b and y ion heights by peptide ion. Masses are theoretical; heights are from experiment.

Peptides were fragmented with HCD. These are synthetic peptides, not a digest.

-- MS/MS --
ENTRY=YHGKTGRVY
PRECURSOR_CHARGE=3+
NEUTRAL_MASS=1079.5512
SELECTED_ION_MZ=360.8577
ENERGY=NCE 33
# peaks
    [182.081,230] = y1
    [281.150,70] = y2
    [301.130,310] = b2
    [358.151,90] = b3
    [390.722,80] = y7²⁺
    [437.251,110] = y3
    [459.251,250] = y8²⁺
    [494.272,1000] = y4
    [595.320,660] = y5
    [723.415,130] = y6
    [780.436,510] = y7

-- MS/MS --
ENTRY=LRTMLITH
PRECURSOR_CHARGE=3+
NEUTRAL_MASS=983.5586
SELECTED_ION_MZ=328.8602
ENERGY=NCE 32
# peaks
    [156.077,1000] = y1
    [257.124,500] = y2
    [270.192,230] = b2
    [370.208,140] = y3
    [371.240,280] = b3
    [483.293,40] = y4
    [502.281,220] = b4
    [615.365,40] = b5

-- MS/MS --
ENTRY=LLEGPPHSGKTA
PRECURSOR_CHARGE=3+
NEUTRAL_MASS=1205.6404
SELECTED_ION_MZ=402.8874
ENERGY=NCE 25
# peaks
    [191.103,160] = y2
    [227.175,270] = b2
    [300.659,10] = y6²⁺
    [319.198,20] = y3
    [349.185,40] = y7²⁺
    [356.218,20] = b3
    [376.219,30] = y4
    [397.711,290] = y8²⁺
    [426.222,560] = y9²⁺
    [463.251,90] = y5
    [490.743,1000] = y10²⁺
    [547.285,560] = y11²⁺
    [600.310,60] = y6
    [697.363,170] = y7
    [794.416,70] = y8
    [851.437,110] = y9
    [980.480,20] = y10

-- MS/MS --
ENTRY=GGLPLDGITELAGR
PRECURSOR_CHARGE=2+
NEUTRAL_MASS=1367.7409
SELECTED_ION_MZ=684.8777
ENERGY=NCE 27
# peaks
    [228.134,30] = b3
    [232.140,30] = y2
    [303.178,30] = y3
    [325.187,20] = b4
    [416.262,20] = y4
    [438.271,20] = b5
    [545.304,30] = y5
    [553.298,10] = b6
    [571.314,1000] = y11²⁺
    [627.856,40] = y12²⁺
    [646.352,140] = y6
    [723.404,10] = b8
    [759.436,30] = y7
    [816.457,120] = y8
    [931.484,170] = y9
    [1044.568,50] = y10
    [1141.621,130] = y11

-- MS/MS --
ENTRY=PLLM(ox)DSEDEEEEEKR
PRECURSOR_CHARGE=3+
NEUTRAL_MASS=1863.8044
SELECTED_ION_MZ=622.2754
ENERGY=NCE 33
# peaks
    [152.111,30] = y2²⁺
    [175.119,550] = y1
    [211.144,1000] = b2
    [216.632,20] = y3²⁺
    [281.153,30] = y4²⁺
    [303.214,630] = y2
    [324.228,290] = b3
    [345.674,150] = y5²⁺
    [410.196,130] = y6²⁺
    [432.257,410] = y3
    [471.264,260] = b4
    [474.717,160] = y7²⁺
    [532.231,190] = y8²⁺
    [561.299,740] = y4
    [586.291,320] = b5
    [596.752,80] = y9²⁺
    [640.268,320] = y10²⁺
    [673.323,210] = b6
    [690.342,970] = y5
    [697.781,350] = y11²⁺
    [771.299,510] = y12²⁺
    [802.365,270] = b7
    [819.384,680] = y6
    [827.841,610] = y13²⁺
    [884.383,200] = y14²⁺
    [917.392,490] = b8
    [948.427,320] = y7
    [1046.435,200] = b9
    [1063.454,350] = y8
    [1175.477,80] = b10
    [1192.496,130] = y9
    [1279.528,140] = y10
    [1304.520,10] = b11
    [1394.555,220] = y11
    [1541.591,30] = y12

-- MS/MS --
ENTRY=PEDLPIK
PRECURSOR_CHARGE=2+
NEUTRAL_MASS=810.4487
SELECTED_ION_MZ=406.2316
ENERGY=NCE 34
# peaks
    [147.113,1000] = y1
    [227.103,220] = b2
    [260.197,190] = y2
    [342.130,760] = b3
    [357.250,910] = y3
    [455.214,830] = b4
    [470.334,360] = y4
    [552.266,380] = b5
    [585.361,240] = y5
    [665.350,70] = b6
    [714.403,650] = y6

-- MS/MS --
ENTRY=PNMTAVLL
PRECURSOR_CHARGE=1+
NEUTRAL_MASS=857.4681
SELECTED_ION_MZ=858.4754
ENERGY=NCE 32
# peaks
    [212.103,960] = b2
    [245.186,50] = y2
    [343.143,810] = b3
    [444.191,430] = b4
    [515.228,1000] = b5
    [614.297,680] = b6
    [727.381,150] = b7

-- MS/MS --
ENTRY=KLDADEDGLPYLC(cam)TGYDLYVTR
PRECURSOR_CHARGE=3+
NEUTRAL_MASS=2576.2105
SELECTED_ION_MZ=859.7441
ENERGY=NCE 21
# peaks
    [175.119,40] = y1
    [276.167,180] = y2
    [357.213,10] = b3
    [375.235,190] = y3
    [428.250,10] = b4
    [465.240,30] = y7²⁺
    [479.230,30] = b9²⁺
    [527.756,240] = b10²⁺
    [538.298,240] = y4
    [543.277,20] = b5
    [544.275,120] = y9²⁺
    [609.288,240] = b11²⁺
    [624.290,250] = y10²⁺
    [651.382,130] = y5
    [665.830,280] = b12²⁺
    [672.320,40] = b6
    [680.832,140] = y11²⁺
    [745.845,130] = b13²⁺
    [766.409,280] = y6
    [787.347,60] = b7
    [796.369,100] = b14²⁺
    [810.890,1000] = y13²⁺
    [824.880,60] = b15²⁺
    [844.368,90] = b8
    [906.411,40] = b16²⁺
    [929.473,270] = y7
    [957.452,980] = b9
    [963.925,60] = b17²⁺
    [986.494,530] = y8
    [1020.467,40] = b18²⁺
    [1075.491,30] = y18²⁺
    [1087.542,390] = y9
    [1101.999,40] = b19²⁺
    [1151.533,20] = b20²⁺
    [1202.057,10] = b21²⁺
    [1217.568,340] = b11
    [1247.573,430] = y10
    [1330.652,200] = b12
    [1360.657,80] = y11
    [1490.683,50] = b13
    [1523.720,30] = y12
    [1620.773,30] = y13

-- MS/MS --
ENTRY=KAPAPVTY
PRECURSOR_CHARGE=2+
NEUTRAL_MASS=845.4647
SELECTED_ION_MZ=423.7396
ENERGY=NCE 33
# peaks
    [182.081,1000] = y1
    [200.139,50] = b2
    [233.145,60] = b5²⁺
    [283.129,610] = y2
    [297.192,30] = b3
    [333.203,20] = b7²⁺
    [368.229,520] = b4
    [465.282,100] = b5
    [479.250,30] = y4
    [564.350,400] = b6
    [665.398,120] = b7

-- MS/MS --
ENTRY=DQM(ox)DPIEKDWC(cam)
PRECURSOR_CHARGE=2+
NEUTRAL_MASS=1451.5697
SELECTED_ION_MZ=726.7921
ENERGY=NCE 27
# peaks
    [179.048,1000] = y1
    [244.093,670] = b2
    [365.128,230] = y2
    [391.128,260] = b3
    [474.218,120] = y7²⁺
    [480.155,40] = y3
    [506.155,380] = b4
    [544.732,80] = b9²⁺
    [603.208,60] = b5
    [605.249,100] = y9²⁺
    [608.250,360] = y4
    [637.772,70] = b10²⁺
    [669.279,30] = y10²⁺
    [716.292,80] = b6
    [737.292,320] = y5
    [845.335,120] = b7
    [850.376,90] = y6
    [947.429,930] = y7
    [973.430,20] = b8
    [1062.456,280] = y8
    [1088.456,280] = b9
    [1209.491,190] = y9
    [1274.536,200] = b10

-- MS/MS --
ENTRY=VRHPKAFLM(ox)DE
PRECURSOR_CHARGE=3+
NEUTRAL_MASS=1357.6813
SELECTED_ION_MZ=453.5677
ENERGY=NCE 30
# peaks
    [148.060,483] = y1
    [197.121,112] = b3²⁺
    [256.177,315] = b2
    [263.087,652] = y2
    [309.695,90] = b5²⁺
    [345.214,540] = b6²⁺
    [393.236,843] = b3
    [410.123,56] = y3
    [418.748,292] = b7²⁺
    [475.290,1000] = b8²⁺
    [490.288,45] = b4
    [548.808,259] = b9²⁺
    [606.321,562] = b10²⁺
    [618.383,112] = b5
    [689.421,56] = b6
    [836.489,67] = b7
    [949.573,22] = b8

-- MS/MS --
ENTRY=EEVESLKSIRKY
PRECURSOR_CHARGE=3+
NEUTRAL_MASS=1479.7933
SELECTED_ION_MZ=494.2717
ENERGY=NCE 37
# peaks
    [182.081,90] = y1
    [259.092,50] = b2
    [310.176,60] = y2
    [333.700,30] = y5²⁺
    [397.748,200] = y6²⁺
    [454.290,110] = y7²⁺
    [466.277,100] = y3
    [497.806,290] = y8²⁺
    [562.327,360] = y9²⁺
    [579.361,140] = y4
    [611.861,190] = y10²⁺
    [650.367,30] = b11²⁺
    [666.393,1000] = y5
    [676.383,30] = y11²⁺
    [794.488,560] = y6
    [907.572,110] = y7
    [994.604,160] = y8
    [1123.647,40] = y9

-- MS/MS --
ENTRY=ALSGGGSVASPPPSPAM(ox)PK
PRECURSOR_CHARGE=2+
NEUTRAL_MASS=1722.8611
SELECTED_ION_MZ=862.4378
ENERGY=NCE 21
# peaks
    [244.166,70] = y2
    [391.201,20] = y3
    [443.225,20] = b6
    [530.257,40] = b7
    [559.291,90] = y5
    [629.325,120] = b8
    [698.350,10] = y15²⁺
    [700.362,160] = b9
    [726.861,30] = y16²⁺
    [743.376,20] = y7
    [770.377,140] = y17²⁺
    [787.394,410] = b10
    [840.428,80] = y8
    [884.447,20] = b11
    [937.481,1000] = y9
    [1024.513,290] = y10
    [1095.550,280] = y11
    [1165.585,40] = b14
    [1194.619,50] = y12
    [1281.651,20] = y13
    [1333.675,10] = b16
    [1480.710,40] = b17